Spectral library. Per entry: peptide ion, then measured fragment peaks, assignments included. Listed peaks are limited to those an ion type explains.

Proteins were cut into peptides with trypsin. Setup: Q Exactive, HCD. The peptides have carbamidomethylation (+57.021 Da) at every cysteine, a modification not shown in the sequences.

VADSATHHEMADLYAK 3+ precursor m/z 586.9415
129.10, 77 (y1-H2O); 130.09, 35 (y1-NH3); 136.08, 100 (imm. Y); 143.12, 84 (a2);
147.11, 57 (y1); 171.11, 32 (b2); 187.07, 12 (AD internal); 200.14, 15 (y2-H2O);
201.12, 14 (y2-NH3); 218.15, 58 (y2); 300.16, 28 (ADL internal); 381.21, 27 (y3);
494.30, 16 (y4); 811.40, 12 (y7); 940.45, 12 (y8); 1077.51, 15 (y9)
Conf.: 99%

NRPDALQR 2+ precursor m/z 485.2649
70.07, 100 (imm. P); 84.04, 24 (imm. Q-NH3); 86.10, 80 (imm. L/I); 87.06, 15 (a1);
88.04, 8 (imm. D); 101.07, 17 (imm. Q); 112.09, 19 (imm. R-NH3); 158.09, 10 (y1-NH3);
175.12, 50 (y1); 254.12, 42 (b2-NH3); 271.15, 13 (b2); 286.15, 8 (y2-NH3);
350.19, 10 (y6²⁺); 419.73, 8 (y7-NH3²⁺); 476.75, 22 (precursor-NH3²⁺); 483.23, 35 (b4);
487.30, 43 (y4); 554.27, 23 (b5); 667.35, 12 (b6); 699.38, 45 (y6)
Conf.: 98%